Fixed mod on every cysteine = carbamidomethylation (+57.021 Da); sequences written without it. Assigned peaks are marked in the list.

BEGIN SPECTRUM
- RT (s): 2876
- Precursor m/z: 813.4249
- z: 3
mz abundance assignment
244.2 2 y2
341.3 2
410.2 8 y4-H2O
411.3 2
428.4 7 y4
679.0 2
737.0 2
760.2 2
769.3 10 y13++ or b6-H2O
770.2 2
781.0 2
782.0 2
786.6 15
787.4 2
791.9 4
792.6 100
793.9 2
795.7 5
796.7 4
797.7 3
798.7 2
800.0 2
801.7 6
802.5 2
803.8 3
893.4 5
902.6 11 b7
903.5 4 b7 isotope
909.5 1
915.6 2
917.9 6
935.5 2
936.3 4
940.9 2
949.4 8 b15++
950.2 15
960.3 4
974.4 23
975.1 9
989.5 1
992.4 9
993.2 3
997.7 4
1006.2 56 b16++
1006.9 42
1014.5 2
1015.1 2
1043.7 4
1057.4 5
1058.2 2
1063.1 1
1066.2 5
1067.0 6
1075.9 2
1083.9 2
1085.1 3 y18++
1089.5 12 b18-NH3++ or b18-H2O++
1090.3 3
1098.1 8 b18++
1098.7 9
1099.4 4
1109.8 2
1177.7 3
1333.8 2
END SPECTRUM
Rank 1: LREQYPDRIMM[+15.9949]TFSIIPSPK
P(correct): 0.55
Lower-ranked matches: LREQYPDRIM[+15.9949]MTFSIIPSPK, probability 0.35
Protein: Tubulin beta chain (TB927.1.2330, Q4GYY6); Taxon: Trypanosoma brucei

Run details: The sample was prepared from Trypanosoma brucei. Recorded for this sample: material: bloodstream-form cells, affinity-purified protein complexes; extract: tandem affinity purification eluate. Digestion of the proteins employed trypsin. Instrument = LTQ Orbitrap; fragmentation = CID. The fragment scans are low resolution (about ±0.5 m/z).